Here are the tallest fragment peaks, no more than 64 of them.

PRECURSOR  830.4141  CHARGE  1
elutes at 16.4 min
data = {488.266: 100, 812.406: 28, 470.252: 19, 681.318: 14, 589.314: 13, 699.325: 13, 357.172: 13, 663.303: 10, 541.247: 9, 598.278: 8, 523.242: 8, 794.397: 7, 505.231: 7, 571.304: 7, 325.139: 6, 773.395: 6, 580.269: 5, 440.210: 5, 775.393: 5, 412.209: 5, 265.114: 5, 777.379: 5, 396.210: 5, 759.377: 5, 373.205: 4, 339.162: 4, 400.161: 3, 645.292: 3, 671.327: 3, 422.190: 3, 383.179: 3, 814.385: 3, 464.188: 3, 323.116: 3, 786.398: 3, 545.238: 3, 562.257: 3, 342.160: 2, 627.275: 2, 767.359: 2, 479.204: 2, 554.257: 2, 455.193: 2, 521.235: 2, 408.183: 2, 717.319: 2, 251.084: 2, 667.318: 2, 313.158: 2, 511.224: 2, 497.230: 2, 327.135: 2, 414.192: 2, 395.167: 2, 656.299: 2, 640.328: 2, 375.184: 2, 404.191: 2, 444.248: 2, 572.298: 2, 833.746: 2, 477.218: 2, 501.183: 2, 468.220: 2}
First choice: GPSTPTGTL (0.99)
Chemical formula: C35H59N9O14; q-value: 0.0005; Protein: Neuroblast differentiation-associated protein AHNAK (AHNAK, Q09666); Observed mass: 829.407 Da
Fragment ions: 357.172 int(TPTG), 373.205 y4-H2O, 412.209 a5, 440.210 b5, 470.252 y5-H2O, 488.266 y5, 523.242 b6-H2O, 571.304 y6-H2O, 572.298 y6-H2O isotope, 580.269 b7-H2O, 589.314 y6, 598.278 b7, 671.327 a8, 681.318 b8-H2O, 699.325 b8, 773.395 y8, 812.406 prec-H2O

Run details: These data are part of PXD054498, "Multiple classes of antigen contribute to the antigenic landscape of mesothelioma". Organism(s): Homo sapiens. Conditions of this sample: material: pleural effusion cells; clinical group: epithelioid malignant pleural mesothelioma; extract: HLA class I peptides (W6/32 immunoprecipitation). Note that the peptides were measured with no protease digestion. Data were collected on Bruker Daltonics timsTOF series.